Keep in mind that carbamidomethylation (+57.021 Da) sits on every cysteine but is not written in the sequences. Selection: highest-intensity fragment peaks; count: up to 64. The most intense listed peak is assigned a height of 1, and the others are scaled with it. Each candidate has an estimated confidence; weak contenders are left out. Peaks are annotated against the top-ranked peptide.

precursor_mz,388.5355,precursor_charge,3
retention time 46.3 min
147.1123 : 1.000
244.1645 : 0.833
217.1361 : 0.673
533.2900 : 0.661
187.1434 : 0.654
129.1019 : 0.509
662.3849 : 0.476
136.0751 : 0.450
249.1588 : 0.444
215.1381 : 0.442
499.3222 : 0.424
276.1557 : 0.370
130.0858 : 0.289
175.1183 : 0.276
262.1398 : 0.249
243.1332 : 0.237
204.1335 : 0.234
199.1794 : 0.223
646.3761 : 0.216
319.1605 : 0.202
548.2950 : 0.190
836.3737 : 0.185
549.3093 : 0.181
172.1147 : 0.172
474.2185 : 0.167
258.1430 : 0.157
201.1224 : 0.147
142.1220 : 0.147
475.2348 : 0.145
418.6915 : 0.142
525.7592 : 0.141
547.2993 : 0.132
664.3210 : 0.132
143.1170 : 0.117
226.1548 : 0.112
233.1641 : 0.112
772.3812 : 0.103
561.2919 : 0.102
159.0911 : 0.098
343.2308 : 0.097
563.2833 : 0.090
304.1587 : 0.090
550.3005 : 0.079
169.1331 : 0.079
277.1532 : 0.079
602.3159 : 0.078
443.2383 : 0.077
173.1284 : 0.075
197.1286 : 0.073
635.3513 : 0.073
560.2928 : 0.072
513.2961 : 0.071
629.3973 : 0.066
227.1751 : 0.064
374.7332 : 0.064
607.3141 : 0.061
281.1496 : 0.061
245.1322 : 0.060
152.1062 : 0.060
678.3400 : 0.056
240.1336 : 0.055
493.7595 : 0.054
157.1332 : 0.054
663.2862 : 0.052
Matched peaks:
- 147.11: y1+
- 262.14: y2+
- 474.22: y4+
- 602.32: y5+
- 836.37: y7+
- 418.69: y7++
- 475.23: y8++
- 525.76: y9++
- 215.14: b2+
- 129.10: y1-H2O+
- 130.09: y1-NH3+
- 772.38: y7-CH4SO+
- 443.24: y8-CH4SO++
- 493.76: y9-CH4SO++
- 197.13: b2-H2O+
- 187.14: a2+
Interpretation: LTLSM(+15.99)KPDDK, high, 99%
PTMs: oxidation on M5 | Chemical formula: C49H86N12O18S | Error: -4.9 ppm | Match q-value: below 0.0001 | Measured neutral mass: 1162.585 Da | Order taken from the database: S4-M5, P7-D8

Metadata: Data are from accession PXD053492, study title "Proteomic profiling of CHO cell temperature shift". Taxonomy: Cricetulus griseus. The digesting enzyme was trypsin. Spectra were acquired by HCD fragmentation; the instrument was Orbitrap Eclipse.